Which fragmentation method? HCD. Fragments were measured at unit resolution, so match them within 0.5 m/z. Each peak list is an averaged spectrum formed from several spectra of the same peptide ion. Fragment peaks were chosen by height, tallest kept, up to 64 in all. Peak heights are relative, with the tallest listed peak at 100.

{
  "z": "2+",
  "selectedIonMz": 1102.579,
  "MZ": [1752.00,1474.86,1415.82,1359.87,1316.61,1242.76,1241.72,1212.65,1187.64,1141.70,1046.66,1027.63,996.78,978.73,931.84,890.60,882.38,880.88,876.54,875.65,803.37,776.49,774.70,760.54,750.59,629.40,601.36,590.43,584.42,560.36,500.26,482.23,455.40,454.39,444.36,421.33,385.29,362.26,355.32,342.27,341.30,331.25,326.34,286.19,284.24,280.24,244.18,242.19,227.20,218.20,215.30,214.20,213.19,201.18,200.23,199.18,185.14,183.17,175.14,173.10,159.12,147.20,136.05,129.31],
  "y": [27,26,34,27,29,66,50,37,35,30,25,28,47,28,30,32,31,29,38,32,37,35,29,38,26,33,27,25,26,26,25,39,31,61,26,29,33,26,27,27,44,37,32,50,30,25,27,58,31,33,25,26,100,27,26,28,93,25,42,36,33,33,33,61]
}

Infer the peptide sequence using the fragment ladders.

Neutral precursor mass: 2203.143 Da, from m/z 1102.579 at charge 2+.

y series | from C-terminus | start H2O + H+ (19.018):
y1 147.20: +128.18 = K/Q
y2 218.20: +71.00 = A
y3 331.25: +113.05 = L/I
y4 444.36: +113.11 = L/I
y(n) 776.49: +332.13 = residues not identified by this step
y(n) 890.60: +114.11 = N
y(n) 1027.63: +137.03 = H
y(n) 1141.70: +114.07 = N
y(n) 1212.65: +70.95 = A
y(n) 1359.87: +147.22 = F
y(n) 1474.86: +114.99 = D
From: last y ion; to: whole peptide (MH+); difference: 729.29 = residues not identified by this step

b series, N-terminal end first, starting from the mass of a proton (1.007):
b2 213.19: +212.18 = a gap that fits D + P, or L/I + V (order open)
b3 326.34: +113.15 = L/I
b4 454.39: +128.05 = K/Q
b5 601.36: +146.97 = F

b 601.36 plus y 1474.86 differs from the neutral mass plus two protons by 128.94 = E

These singly charged ions give only part of the sequence: <212.18>L(K/Q)FEDFANHN<332.13>LLA(K/Q). I and L are not distinguished.

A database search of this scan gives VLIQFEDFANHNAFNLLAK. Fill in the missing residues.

212.18: VL, 212.152 by calculation
332.13: AFN, 332.148 by calculation
Whole peptide: calculated 2203.143 Da, measured 2203.143.

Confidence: 99%
Interpreted peaks: 213.19: b2 | 185.14: a2 | 454.39: b4 | 996.78: y17²⁺ | 331.25: y3 | 1212.65: y11 | 776.49: y7 | 147.20: y1 | 218.20: y2 | 326.34: b3 | 890.60: y8 | 1141.70: y10 | 880.88: b15²⁺ | 1027.63: y9 | 1359.87: y12 | 201.18: y2-NH3 | 601.36: b5 | 1474.86: y13 | 584.42: b5-NH3 | 444.36: y4 | 750.59: b13²⁺ | 1046.66: b9-NH3